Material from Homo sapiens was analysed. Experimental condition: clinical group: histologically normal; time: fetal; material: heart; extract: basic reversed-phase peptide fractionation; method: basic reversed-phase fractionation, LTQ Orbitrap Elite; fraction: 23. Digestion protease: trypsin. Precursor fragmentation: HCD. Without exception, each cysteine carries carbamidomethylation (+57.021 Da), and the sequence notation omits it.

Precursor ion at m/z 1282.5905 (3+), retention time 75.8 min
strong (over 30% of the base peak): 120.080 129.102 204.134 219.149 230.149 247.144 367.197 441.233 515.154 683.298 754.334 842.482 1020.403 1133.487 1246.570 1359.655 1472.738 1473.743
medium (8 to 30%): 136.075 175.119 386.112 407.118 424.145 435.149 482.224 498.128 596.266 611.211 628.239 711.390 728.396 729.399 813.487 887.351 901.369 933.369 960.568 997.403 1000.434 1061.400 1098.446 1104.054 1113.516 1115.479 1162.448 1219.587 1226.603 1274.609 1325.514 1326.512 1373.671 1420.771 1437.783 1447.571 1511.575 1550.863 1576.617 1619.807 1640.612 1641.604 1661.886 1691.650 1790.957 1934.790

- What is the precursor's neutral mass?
  3844.750 Da [(m/z − 1.00728) × 3].

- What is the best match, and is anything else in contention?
  FVFDGDDHSLIILFTKLEDEGEYTCM[Oxidation]ASNDYGK
Confidence: very strong

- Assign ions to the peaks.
  120.080 is immonium F; 129.102 is y1-H2O; 136.075 is immonium Y; 204.134 is y2; 219.149 is a2; 230.149 is int TK; 247.144 is b2; 367.197 is y3; 435.149 is int FDGD; 482.224 is y4; 596.266 is y5; 683.298 is y6; 754.334 is y7; 901.369 is y8; 933.369 is b8; 997.403 is y9-CH4SO; 1020.403 is b9; 1061.400 is y9; 1098.446 is y10-CH4SO; 1115.479 is b10-H2O; 1133.487 is b10; 1162.448 is y10; 1246.570 is b11; 1325.514 is y11; 1326.512 is y11 isotope; 1359.655 is b12; 1447.571 is y13-CH4SO; 1472.738 is b13; 1473.743 is b13 isotope; 1511.575 is y13; 1576.617 is y14-CH4SO; 1619.807 is b14; 1640.612 is y14; 1641.604 is y14 isotope; 1691.650 is y15-CH4SO

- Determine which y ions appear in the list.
  y2, y3, y4, y5, y6, y7, y8, y9, y10, y11, y13 and y14.

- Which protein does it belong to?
  Titin (TTN, Q8WZ42), residues 3551 to 3583.

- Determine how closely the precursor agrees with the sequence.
  The calculated value is m/z 1282.5781, and the resulting error is +9.7 ppm.